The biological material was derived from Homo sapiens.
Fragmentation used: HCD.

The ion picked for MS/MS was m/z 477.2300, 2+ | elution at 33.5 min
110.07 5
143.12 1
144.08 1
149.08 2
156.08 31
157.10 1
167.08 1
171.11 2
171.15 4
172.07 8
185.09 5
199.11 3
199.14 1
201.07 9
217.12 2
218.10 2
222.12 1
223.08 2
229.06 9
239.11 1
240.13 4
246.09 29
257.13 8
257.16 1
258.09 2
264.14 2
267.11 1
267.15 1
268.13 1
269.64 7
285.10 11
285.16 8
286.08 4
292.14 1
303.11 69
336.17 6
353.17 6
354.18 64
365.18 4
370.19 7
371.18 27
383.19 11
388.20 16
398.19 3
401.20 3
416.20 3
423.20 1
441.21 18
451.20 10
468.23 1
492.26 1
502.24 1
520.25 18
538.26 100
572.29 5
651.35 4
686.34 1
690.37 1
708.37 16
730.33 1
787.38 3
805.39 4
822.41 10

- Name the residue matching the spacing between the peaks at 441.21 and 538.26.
  Difference 97.05, in line with proline (P) (residue mass 97.05).

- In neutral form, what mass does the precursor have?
  That works out to 952.445 Da: (m/z − 1.00728) × 2.

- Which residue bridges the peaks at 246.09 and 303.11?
  Here the gap is 57.02, a match for glycine (G) with its residue mass of 57.02.

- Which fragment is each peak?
  156.08: y_1
257.13: y_2
354.18: y_3
441.21: y_4
538.26: y_5
269.64: y_5(2+)
651.35: y_6
708.37: y_7
822.41: y_8
246.09: b_2
303.11: b_3
416.20: b_4
239.11: y_2-H2O
336.17: y_3-H2O
423.20: y_4-H2O
520.25: y_5-H2O
690.37: y_7-H2O
805.39: y_8-NH3
229.06: b_2-NH3
285.10: b_3-H2O
286.08: b_3-NH3
398.19: b_4-H2O
218.10: a_2
388.20: a_4
468.23: prec-H2O(2+)
143.12: internal GL-CO
144.08: internal NG-CO
157.10: internal PS-CO
167.08: internal PS-H2O
171.11: internal GL
172.07: internal NG
185.09: internal PS
199.11: internal PT
285.16: internal NGL
383.19: internal PSPT
110.07: immonium H

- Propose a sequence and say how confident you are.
  MNGLPSPTH, very high

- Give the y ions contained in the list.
  y1, y2, y3, y4, y5, y6, y7 and y8.

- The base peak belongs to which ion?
  m/z: 538.26 | Ion: y_5 | Description: the last 5 residues (PSPTH), charge 1+

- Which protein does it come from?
  Neuronal migration protein doublecortin (DCX, O43602), residues 23 to 31.

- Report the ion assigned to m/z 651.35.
  The ion observed at m/z 651.35 is y_6. It represents the last 6 residues (LPSPTH), charge 1+.